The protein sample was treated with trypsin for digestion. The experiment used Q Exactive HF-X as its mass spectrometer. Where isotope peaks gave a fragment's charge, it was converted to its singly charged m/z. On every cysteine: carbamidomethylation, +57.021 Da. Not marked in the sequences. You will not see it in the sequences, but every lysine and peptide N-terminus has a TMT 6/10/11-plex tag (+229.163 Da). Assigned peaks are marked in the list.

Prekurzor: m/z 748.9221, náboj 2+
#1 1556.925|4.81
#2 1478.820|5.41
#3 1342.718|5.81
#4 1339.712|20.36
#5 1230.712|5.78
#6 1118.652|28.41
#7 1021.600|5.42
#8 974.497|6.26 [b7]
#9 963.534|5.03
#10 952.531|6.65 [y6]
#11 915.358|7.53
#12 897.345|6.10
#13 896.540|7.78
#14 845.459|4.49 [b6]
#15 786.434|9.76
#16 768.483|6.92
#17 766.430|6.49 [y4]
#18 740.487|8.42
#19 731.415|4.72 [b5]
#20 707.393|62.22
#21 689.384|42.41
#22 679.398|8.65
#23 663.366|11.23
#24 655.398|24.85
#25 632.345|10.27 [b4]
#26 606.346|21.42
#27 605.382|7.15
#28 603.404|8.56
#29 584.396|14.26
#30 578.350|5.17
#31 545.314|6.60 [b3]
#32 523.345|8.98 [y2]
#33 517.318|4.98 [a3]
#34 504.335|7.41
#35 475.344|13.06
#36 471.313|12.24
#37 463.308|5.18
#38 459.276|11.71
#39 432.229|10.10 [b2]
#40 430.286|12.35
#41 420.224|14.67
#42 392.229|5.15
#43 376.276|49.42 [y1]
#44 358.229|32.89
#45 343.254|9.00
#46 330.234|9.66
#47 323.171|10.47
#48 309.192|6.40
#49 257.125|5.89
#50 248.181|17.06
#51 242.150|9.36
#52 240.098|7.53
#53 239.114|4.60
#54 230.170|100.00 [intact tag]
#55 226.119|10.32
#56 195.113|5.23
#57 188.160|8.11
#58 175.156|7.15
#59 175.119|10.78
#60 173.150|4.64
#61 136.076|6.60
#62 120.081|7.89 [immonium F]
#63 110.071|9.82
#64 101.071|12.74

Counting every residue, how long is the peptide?
Its length is 9 residues.

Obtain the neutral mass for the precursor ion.
By the relation M = (m/z − 1.00728) × 2, M is 1495.830 Da.

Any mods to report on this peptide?
No.

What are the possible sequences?
DSLSVNEFK, probability 99%